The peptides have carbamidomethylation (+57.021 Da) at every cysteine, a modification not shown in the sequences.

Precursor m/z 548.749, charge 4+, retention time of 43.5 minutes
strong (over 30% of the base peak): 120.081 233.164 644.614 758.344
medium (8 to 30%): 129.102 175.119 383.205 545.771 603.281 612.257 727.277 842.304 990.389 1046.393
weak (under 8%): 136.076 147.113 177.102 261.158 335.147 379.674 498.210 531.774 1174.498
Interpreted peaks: {"immonium F": 120.08, "immonium Y": 136.08, "y1": 175.12, "a2": 233.16, "b2": 261.16, "y2": 335.15, "PER internal": 383.21, "y3": 498.21, "y4": 612.26, "y15+++": 644.61, "y5": 727.28, "PERYPD internal": 758.34, "y6": 842.30, "y8": 1046.39, "y9": 1174.50}
Likeliest peptide: FLPERYPDKGFDDNYCR
Match probability: 99%
Runners-up: none
PTMs: only the fixed ones; Elemental formula: C98H138N26O30S; Theoretical neutral mass: 2190.9793 Da; Intensity explained: 85%; Bond coverage: 9 of 16; Taxon: Homo sapiens; Neutral mass: 2190.967 Da

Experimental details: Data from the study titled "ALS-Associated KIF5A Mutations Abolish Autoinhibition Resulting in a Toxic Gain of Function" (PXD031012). The sample under study is from Homo sapiens. Sample details: strain: SK-N-AS; material: cell lysate; genotype: V5-KIF5A wild type; treatment: anti-V5 immunoprecipitation; time: 24 h after transfection; extract: V5 immunoprecipitate eluate; method: nanoLC C18, positive mode, DDA, Q Exactive. The digesting enzyme was trypsin.